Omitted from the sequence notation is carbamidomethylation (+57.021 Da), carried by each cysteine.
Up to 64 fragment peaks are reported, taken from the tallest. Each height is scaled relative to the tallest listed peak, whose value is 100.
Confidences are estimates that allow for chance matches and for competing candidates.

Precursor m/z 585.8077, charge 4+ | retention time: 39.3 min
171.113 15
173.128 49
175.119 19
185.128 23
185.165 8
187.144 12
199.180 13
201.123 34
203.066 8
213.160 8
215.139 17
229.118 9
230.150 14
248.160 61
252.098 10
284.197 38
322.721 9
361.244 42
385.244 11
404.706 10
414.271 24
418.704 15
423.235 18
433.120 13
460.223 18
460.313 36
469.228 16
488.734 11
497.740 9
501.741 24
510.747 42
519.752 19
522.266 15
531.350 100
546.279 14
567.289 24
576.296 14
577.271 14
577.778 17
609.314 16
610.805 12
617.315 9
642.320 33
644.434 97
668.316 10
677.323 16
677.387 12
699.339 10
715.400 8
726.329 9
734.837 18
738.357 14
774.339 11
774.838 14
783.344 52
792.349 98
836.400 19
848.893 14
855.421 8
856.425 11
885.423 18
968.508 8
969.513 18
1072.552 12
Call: QREIDGHTTLSDDDIIAVLTK, probability 0.99
Modifications: none
Elemental formula: C99H166N28O37
Bond coverage: 14 of 20
Protein match: Glutamyl-tRNA amidotransferase (VSAL_I2695, B6EM16)
Protein's organism: Aliivibrio salmonicida
Residues whose order the peaks leave open: Q1-D5, S11-D12, T20-K21
Peak assignments:
171.113 15 int(AV)
173.128 49 int(LS-28)
175.119 19 n/a
185.128 23 int(IA)
185.165 8 int(VL-28)
187.144 12 int(TL-28)
199.180 13 n/a
201.123 34 int(LS)
203.066 8 int(SD)
213.160 8 int(VL)
215.139 17 int(TL)
229.118 9 int(ID)
230.150 14 y2-18
248.160 61 y2
252.098 10 n/a
284.197 38 int(IAV)
322.721 9 y6^2
361.244 42 y3
385.244 11 int(AVLT)
404.706 10 n/a
414.271 24 n/a
418.704 15 b7^2
423.235 18 n/a
433.120 13 int(SDDD)
460.223 18 b8-18^2
460.313 36 y4
469.228 16 b8^2
488.734 11 n/a
497.740 9 n/a
501.741 24 n/a
510.747 42 b9-18^2
519.752 19 b9^2
522.266 15 n/a
531.350 100 y5
546.279 14 n/a
567.289 24 b10-18^2
576.296 14 b10^2
577.271 14 n/a
577.778 17 n/a
609.314 16 n/a
610.805 12 b11-18^2
617.315 9 n/a
642.320 33 b5
644.434 97 y6
668.316 10 b12-18^2
677.323 16 b12^2
677.387 12 n/a
699.339 10 b6
715.400 8 n/a
726.329 9 b13-17^2
734.837 18 b13^2
738.357 14 n/a
774.339 11 n/a
774.838 14 n/a
783.344 52 b14-18^2
792.349 98 b14^2
836.400 19 b7
848.893 14 b15^2
855.421 8 n/a
856.425 11 n/a
885.423 18 n/a
968.508 8 n/a
969.513 18 n/a
1072.552 12 n/a

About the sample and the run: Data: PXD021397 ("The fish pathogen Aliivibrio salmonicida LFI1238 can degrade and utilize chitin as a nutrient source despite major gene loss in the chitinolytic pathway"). Species: Aliivibrio salmonicida LFI1238. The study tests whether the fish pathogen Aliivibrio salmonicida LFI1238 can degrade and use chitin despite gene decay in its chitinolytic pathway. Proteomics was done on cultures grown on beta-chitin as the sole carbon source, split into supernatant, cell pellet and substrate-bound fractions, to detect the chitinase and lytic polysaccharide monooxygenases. Experimental condition: strain: LFI1238; medium: minimal medium with 1% beta-chitin as sole carbon source; time: mid-exponential phase. Protein cleavage by trypsin. The fragmentation method was HCD, and the measurements were made on Q Exactive.